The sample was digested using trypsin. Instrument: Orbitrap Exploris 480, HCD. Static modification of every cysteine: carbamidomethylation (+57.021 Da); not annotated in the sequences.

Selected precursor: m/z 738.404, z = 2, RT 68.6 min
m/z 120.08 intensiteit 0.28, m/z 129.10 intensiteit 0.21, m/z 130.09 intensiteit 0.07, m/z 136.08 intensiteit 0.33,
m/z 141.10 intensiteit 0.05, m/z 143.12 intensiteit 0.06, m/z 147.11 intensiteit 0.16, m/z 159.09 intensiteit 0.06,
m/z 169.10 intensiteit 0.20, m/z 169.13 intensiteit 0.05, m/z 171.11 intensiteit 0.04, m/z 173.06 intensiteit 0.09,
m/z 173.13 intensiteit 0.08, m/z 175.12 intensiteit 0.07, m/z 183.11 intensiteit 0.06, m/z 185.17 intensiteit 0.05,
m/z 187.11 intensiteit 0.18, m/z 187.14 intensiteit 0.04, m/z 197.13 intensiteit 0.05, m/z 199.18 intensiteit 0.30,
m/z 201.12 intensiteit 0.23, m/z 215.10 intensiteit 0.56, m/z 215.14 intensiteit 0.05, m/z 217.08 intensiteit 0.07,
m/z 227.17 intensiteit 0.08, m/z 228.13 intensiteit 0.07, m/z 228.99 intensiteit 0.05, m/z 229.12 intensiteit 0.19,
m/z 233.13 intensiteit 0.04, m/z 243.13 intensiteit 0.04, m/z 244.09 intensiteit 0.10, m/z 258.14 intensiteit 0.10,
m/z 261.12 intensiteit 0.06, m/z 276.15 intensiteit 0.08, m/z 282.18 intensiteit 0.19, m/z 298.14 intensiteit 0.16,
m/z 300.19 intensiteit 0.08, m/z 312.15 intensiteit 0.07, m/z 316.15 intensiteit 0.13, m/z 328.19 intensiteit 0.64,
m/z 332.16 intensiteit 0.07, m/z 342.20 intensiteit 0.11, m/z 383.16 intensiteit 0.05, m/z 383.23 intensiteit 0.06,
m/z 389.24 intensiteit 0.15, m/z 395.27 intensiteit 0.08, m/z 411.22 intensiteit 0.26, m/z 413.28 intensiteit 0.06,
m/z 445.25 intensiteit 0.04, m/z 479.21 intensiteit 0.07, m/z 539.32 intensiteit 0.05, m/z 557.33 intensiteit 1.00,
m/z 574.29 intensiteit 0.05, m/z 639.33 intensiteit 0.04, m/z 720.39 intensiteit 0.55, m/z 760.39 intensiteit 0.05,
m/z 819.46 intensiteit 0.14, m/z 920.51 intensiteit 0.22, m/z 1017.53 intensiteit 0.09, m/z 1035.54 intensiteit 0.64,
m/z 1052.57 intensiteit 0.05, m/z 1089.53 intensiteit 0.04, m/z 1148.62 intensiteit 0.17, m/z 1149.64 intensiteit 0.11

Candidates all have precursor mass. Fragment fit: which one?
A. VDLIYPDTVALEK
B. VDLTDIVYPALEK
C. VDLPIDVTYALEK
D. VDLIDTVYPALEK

Option D, VDLIDTVYPALEK. Per candidate, the matched b and y ions number 7 for A, 9 for B, 6 for C and 11 for D.

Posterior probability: 99%
Fragment annotation:
557.33: y5
328.19: b3
1035.54: y9
215.10: b2
720.39: y6
136.08: immonium Y
199.18: int(LI-CO)
411.22: int(PALE)
201.12: int(TV)
920.51: y8
129.10: y1-H2O
169.10: int(PA)
282.18: int(PAL)
229.12: int(DL)
187.11: a2
1148.62: y10
298.14: int(DTV-H2O)
147.11: y1
389.24: y3
819.46: y7
316.15: int(DTV)
342.20: int(DLI)
258.14: y2-H2O
1017.53: y9-H2O
276.15: y2
173.13: int(TV-CO)
227.17: int(LI)
300.19: a3
217.08: int(DT)
130.09: y1-NH3
479.21: int(DTVY)
261.12: int(YP)
183.11: int(TV-H2O)
539.32: y5-H2O
215.14: int(LE-CO)
141.10: int(PA-CO)
243.13: int(LE)
445.25: int(YPAL)
639.33: b6-H2O
233.13: int(YP-CO)